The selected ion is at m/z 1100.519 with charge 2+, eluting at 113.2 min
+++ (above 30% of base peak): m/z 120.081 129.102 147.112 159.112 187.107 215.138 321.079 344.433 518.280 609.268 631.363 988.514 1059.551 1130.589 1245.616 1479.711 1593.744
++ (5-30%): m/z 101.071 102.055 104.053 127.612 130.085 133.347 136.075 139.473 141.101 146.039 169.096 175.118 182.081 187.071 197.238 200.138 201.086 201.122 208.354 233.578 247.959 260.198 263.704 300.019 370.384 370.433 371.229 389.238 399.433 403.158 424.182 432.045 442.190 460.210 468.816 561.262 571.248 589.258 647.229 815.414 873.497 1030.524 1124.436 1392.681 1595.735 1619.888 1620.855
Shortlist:
- SVEGSFNSFDAADELIEELK - almost certain, 99%
Mods: none
Formula: C96H146N22O37
Intensity explained: 54%
Bond coverage: 14 of 19
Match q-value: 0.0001
Source protein: Primer terminal protein (3, P03681)
Stretches of unproven order: S1-V2, E3-F6, E14-L15
Interpreted peaks: [(102.055, "E immonium"), (120.081, "F immonium"), (129.102, "y1-H2O"), (130.085, "y1-NH3"), (147.112, "y1"), (159.112, "a2"), (169.096, "b2-H2O"), (187.071, "int EG"), (187.107, "b2"), (260.198, "y2"), (371.229, "y3-H2O"), (389.238, "y3"), (442.190, "b5-H2O"), (518.280, "y4"), (589.258, "b6-H2O"), (631.363, "y5"), (873.497, "y7"), (988.514, "y8"), (1059.551, "y9"), (1130.589, "y10"), (1245.616, "y11"), (1392.681, "y12"), (1479.711, "y13"), (1593.744, "y14")]

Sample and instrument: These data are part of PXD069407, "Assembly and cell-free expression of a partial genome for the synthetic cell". Enzyme: trypsin. Tandem mass spectra were obtained on Q Exactive.